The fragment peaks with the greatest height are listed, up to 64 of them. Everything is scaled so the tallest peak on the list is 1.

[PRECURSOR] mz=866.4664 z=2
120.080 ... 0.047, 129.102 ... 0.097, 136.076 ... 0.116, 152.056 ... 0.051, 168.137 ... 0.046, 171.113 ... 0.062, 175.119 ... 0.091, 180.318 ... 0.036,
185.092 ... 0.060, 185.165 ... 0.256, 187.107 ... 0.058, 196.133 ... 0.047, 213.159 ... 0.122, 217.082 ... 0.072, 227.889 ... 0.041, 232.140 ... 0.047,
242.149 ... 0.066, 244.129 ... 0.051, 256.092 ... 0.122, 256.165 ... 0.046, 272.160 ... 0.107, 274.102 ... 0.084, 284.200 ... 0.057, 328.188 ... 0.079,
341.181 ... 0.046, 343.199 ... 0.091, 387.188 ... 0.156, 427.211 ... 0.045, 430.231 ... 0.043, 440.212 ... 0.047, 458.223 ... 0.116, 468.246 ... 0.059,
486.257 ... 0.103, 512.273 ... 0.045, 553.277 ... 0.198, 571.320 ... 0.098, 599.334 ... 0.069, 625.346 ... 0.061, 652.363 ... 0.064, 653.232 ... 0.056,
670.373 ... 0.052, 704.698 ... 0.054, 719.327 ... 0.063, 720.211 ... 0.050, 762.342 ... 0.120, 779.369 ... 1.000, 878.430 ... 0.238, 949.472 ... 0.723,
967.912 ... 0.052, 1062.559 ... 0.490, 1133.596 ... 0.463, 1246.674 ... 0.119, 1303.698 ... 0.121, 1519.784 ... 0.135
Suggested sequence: LVDTGLAIAVPEGTYGR
Assignment confidence: very high, 99%
Mods: none
Theoretical neutral mass: 1730.9203 Da
Cleavages seen: 12 of 16
Source protein: Deoxyuridine 5'-triphosphate nucleotidohydrolase (AFUA_1G02890, Q4WKD1)
Peptide ends: one end was not made by the enzyme
Peak labels: 136.08: imm(Y) | 171.11: internal GL | 175.12: y1 | 185.17: a2 | 213.16: b2 | 217.08: internal DT | 232.14: y2 | 242.15: internal GLA | 256.09: internal DTG-18 | 256.17: internal AIA | 272.16: internal TGL | 274.10: internal DTG | 328.19: b3 | 343.20: internal TGLA | 387.19: internal DTGL | 468.25: b5-18 | 486.26: b5 | 553.28: y5 | 599.33: b6 | 652.36: y13^2 | 670.37: b7 | 762.34: y7-17 | 779.37: y7 | 878.43: y8 | 949.47: y9 | 1062.56: y10 | 1133.60: y11 | 1246.67: y12 | 1303.70: y13 | 1519.78: y15

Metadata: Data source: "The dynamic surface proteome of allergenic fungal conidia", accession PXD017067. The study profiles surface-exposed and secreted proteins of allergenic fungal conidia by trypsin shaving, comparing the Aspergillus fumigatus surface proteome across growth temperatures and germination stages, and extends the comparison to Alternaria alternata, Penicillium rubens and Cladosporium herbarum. Proteins were cut into peptides with trypsin. Instrument used: Q Exactive.